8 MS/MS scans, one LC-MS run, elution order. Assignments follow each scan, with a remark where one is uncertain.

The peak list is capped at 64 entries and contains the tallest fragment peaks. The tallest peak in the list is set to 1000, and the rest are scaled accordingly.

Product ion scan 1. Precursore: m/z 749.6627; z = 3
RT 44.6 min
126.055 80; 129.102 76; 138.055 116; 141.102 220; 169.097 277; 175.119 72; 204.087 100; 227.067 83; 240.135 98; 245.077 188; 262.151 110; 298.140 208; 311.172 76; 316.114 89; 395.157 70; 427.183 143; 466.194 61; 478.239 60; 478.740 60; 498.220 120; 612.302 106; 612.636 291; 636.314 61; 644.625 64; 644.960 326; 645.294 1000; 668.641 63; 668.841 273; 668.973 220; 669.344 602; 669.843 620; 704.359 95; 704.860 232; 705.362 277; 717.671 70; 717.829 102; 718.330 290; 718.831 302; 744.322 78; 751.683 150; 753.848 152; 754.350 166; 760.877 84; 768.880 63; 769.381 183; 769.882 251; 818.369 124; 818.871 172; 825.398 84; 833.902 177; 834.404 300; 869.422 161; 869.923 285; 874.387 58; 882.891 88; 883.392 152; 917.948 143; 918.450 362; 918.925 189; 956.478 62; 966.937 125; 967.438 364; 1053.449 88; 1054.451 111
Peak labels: 668.84 (y(14)-98^2) | 245.08 (b(2)) | 1054.45 (y(9) isotope) | 262.15 (y(2)) | 717.83 (y(14)^2) | 704.36 (y(15)-98^2) | 316.11 (b(3)) | 1053.45 (y(9)) | 227.07 (b(2)-18) | 175.12 (y(1)) | 395.16 (b(4)-18) | 644.63 (y(19)^3) | 768.88 (y(16)-98^2) | 466.19 (b(5)-18) | 478.24 (y(9)-98^2) | 478.74 (y(9)-98^2 isotope)
Match: EDAPAEEAPAAAAPAGDRQS[Phospho]SR
Match confidence: more likely than not, 70%
Runners-up: EDAPAEEAPAAAAPAGDRQSS[Phospho]R, less likely, 10%; anything else, less likely, 20%
Same sequence; the site is what is uncertain.

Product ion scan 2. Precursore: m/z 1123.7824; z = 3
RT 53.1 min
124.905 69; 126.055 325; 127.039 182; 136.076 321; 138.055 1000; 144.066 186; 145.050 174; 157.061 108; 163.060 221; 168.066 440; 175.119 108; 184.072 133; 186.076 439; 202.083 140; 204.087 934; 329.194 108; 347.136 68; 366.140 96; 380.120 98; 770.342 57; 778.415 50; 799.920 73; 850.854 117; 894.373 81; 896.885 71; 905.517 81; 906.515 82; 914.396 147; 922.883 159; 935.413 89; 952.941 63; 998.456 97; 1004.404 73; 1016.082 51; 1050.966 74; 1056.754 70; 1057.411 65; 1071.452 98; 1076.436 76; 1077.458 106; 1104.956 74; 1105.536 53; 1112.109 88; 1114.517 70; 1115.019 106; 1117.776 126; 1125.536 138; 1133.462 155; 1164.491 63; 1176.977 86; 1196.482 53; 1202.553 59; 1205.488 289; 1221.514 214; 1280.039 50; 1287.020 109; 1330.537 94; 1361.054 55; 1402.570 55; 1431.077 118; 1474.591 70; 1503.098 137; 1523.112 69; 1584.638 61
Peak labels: none made
Match: no peptide assigned

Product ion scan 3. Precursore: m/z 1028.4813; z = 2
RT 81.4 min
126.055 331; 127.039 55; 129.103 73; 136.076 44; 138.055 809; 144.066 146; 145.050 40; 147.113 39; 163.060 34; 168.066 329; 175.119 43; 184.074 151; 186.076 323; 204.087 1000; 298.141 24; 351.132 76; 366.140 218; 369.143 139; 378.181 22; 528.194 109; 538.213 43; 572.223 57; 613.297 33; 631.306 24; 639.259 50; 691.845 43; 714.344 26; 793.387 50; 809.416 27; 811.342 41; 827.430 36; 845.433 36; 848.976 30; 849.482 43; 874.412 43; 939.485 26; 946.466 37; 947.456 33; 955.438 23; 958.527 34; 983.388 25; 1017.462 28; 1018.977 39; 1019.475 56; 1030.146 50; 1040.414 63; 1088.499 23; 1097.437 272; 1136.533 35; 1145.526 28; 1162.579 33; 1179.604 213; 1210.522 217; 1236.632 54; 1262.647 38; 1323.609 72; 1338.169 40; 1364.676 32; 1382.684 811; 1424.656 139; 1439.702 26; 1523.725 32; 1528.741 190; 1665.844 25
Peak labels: 1097.44 (y(11)) | 1210.52 (y(12)) | 1424.66 (y(14)) | 129.10 (y(1)-18) | 1323.61 (y(13)) | 1040.41 (y(10)) | 1019.48 (parent-17^2) | 639.26 (y(5)) | 538.21 (y(4)) | 811.34 (y(7)) | 1018.98 (parent-18^2) | 147.11 (y(1)) | 827.43 (b(9)-18) | 845.43 (b(9)) | 958.53 (b(10)) | 613.30 (b(7)-18) | 1523.73 (y(15)) | 714.34 (b(8)-18) | 983.39 (y(9)) | 631.31 (b(7)) | 378.18 (y(3))
Match: ATSNGTVTIIGGGDTATC[Carbamidomethyl]C[Carbamidomethyl]AK with an M+1 precursor
Match confidence: almost certain, 99%

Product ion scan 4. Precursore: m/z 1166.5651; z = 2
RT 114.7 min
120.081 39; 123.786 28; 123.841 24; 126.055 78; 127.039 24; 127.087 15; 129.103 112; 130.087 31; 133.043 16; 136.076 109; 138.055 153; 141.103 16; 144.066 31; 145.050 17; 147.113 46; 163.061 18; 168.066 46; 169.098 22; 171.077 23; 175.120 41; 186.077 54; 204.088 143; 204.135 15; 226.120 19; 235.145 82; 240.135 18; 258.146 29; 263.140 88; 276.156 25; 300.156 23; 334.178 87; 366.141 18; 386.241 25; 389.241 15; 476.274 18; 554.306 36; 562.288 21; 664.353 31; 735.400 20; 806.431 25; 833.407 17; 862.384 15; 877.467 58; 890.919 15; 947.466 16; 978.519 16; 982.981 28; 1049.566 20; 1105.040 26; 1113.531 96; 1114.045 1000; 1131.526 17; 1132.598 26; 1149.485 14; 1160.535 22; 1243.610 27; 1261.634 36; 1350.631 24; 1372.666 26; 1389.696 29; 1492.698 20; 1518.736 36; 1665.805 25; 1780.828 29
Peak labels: 129.10 (y(1)-18) | 136.08 (imm Y) | 263.14 (b(2)) | 334.18 (b(3)) | 235.15 (a(2)) | 877.47 (y(9)) | 147.11 (y(1)) | 120.08 (imm F) | 130.09 (y(1)-17) | 664.35 (y(6)) | 258.15 (y(2)-18) | 806.43 (y(8)) | 276.16 (y(2)) | 300.16 (internal-ALD) | 562.29 (b(5)) | 476.27 (y(4)) | 978.52 (y(10)) | 389.24 (y(3))
Match: YVALDFEQEMQTAAASTSLEK
Match confidence: almost certain, 99%

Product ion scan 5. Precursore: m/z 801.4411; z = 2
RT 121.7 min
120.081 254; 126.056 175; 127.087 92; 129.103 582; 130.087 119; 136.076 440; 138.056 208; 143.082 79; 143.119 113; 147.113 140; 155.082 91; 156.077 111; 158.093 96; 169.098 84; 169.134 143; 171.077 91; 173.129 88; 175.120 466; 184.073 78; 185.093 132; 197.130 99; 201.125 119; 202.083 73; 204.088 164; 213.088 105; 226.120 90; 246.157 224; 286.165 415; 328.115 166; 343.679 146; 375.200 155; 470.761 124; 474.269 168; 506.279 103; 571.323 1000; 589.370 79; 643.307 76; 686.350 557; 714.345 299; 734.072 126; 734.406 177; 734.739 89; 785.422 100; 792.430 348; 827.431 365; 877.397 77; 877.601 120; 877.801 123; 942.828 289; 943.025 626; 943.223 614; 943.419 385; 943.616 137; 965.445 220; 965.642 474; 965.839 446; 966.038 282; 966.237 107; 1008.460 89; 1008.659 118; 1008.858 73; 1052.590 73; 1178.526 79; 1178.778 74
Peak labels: 175.12 (y(1)) | 792.43 (parent-18^2) | 158.09 (y(1)-17) | 589.37 (y(5)) | 643.31 (b(5))
Match: N[Deamidated]REELQLETLSIR
Match confidence: less likely, 25%
Runners-up: anything else, more likely than not, 75%

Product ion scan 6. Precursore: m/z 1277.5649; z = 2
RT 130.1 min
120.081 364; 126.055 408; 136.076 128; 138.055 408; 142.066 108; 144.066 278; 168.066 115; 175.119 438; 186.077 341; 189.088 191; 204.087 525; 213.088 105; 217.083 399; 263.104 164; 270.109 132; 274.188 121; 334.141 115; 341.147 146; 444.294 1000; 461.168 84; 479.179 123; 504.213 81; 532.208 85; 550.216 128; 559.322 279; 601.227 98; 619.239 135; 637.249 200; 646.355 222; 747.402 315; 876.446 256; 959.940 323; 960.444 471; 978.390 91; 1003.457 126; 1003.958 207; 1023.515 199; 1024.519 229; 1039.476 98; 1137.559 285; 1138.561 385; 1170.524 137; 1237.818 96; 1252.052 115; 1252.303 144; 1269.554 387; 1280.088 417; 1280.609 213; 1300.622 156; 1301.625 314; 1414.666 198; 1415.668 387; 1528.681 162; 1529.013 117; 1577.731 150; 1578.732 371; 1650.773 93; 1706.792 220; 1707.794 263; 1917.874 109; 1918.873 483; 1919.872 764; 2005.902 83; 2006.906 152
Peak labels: 444.29 (y(4)) | 175.12 (y(1)) | 217.08 (b(2)) | 1138.56 (y(10) isotope) | 120.08 (imm F) | 747.40 (y(7)) | 1137.56 (y(10)) | 559.32 (y(5)) | 876.45 (y(8)) | 1024.52 (y(9) isotope) | 646.36 (y(6)) | 637.25 (b(6)) | 1023.52 (y(9)) | 1414.67 (y(12)) | 189.09 (a(2)) | 1300.62 (y(11)) | 1577.73 (y(13)) | 341.15 (internal-PDGA) | 619.24 (b(6)-18) | 270.11 (internal-PDG) | 136.08 (imm Y) | 550.22 (b(5)) | 479.18 (b(4)) | 274.19 (y(2)) | 334.14 (internal-FDA) | 1917.87 (y(17)) | 532.21 (b(5)-18) | 461.17 (b(4)-18) | 504.21 (internal-PDGAY)
Match: SEFDASPDGAYNYNFETSN[Deamidated]GIVR
Match confidence: almost certain, 99%

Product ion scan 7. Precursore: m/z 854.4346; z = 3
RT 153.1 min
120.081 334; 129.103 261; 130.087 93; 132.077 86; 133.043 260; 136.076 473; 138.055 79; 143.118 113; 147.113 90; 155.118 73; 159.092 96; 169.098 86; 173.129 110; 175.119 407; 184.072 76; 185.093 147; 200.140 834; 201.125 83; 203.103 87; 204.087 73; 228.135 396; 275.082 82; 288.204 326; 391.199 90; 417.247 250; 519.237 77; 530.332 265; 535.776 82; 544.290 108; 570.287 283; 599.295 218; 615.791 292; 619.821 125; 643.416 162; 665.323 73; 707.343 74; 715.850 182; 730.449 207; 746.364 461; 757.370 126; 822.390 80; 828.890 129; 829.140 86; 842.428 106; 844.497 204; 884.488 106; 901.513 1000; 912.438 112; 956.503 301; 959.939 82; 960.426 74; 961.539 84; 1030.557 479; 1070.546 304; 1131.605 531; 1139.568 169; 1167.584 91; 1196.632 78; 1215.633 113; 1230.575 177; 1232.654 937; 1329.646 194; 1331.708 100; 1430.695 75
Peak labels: 901.51 (y(8)) | 1232.65 (y(11)) | 200.14 (a(2)) | 1131.61 (y(10)) | 1030.56 (y(9)) | 136.08 (imm Y) | 746.36 (b(6)) | 175.12 (y(1)) | 228.14 (b(2)) | 120.08 (imm F) | 288.20 (y(2)) | 1070.55 (b(9)) | 956.50 (b(8)) | 615.79 (b(10)^2) | 530.33 (y(4)) | 133.04 (imm C(cam)) | 417.25 (y(3)) | 599.30 (b(5)) | 730.45 (y(6)) | 844.50 (y(7)) | 1329.65 (b(11)) | 715.85 (b(12)^2) | 1230.58 (b(10)) | 643.42 (y(5)) | 185.09 (internal-TT-18) | 757.37 (b(13)-18^2) | 1215.63 (y(11)-17) | 173.13 (internal-VT-28) | 884.49 (y(8)-17) | 1167.58 (y(20)^2) | 391.20 (b(3)) | 203.10 (internal-TT) | 201.13 (internal-VT) | 535.78 (b(9)^2) | 275.08 (internal-NC[Carbamidomethyl]) | 959.94 (b(17)^2) | 822.39 (b(14)-17^2) | 519.24 (internal-YAHF) | 1430.70 (b(12)) | 707.34 (b(12)-17^2) | 665.32 (b(11)^2)
Match: [Carbamidomethyl]-AVYAHFPINC[Carbamidomethyl]VTTEGNSIIEIR
Match confidence: about even, 60%
Runners-up: anything else, about even, 40%

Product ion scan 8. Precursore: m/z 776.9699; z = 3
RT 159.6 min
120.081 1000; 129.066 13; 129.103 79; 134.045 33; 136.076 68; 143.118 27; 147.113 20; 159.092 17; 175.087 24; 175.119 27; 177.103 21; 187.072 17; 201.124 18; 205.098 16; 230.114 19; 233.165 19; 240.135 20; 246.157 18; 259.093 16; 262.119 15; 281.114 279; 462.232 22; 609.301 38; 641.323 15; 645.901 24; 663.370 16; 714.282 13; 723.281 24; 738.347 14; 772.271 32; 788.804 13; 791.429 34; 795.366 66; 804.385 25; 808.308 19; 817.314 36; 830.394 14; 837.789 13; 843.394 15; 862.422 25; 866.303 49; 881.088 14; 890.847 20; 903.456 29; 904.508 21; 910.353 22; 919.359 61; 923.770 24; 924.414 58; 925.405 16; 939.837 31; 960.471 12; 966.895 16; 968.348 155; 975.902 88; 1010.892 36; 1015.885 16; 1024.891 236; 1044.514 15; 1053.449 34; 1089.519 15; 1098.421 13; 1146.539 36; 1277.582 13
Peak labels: 120.08 (imm F) | 281.11 (y(2)) | 1024.89 (b(17)^2) | 968.35 (b(16)^2) | 975.90 (b(17)-98^2) | 919.36 (b(16)-98^2) | 866.30 (b(14)^2) | 817.31 (b(14)-98^2) | 134.05 (y(1)) | 772.27 (b(12)^2) | 939.84 (b(15)^2) | 723.28 (b(12)-98^2) | 177.10 (internal-GF-28) | 890.85 (b(15)-98^2) | 240.14 (b(2)-18) | 259.09 (internal-EE) | 1015.89 (b(17)-18^2) | 205.10 (internal-GF) | 262.12 (internal-GFG) | 837.79 (b(13)^2) | 1098.42 (b(18)^2) | 788.80 (b(13)-98^2)
Match: KEEKEEEES[Phospho]DDDMGFGLFD
Match confidence: more likely than not, 80%
Runners-up: anything else, less likely, 20%

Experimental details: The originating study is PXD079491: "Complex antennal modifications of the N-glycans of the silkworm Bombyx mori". Sample from Bombyx mori. The sample: extract: HILIC glycopeptide enrichment, trypsin in-solution digest. Protease: trypsin. MS2 spectra: HCD, acquired on Q Exactive HF.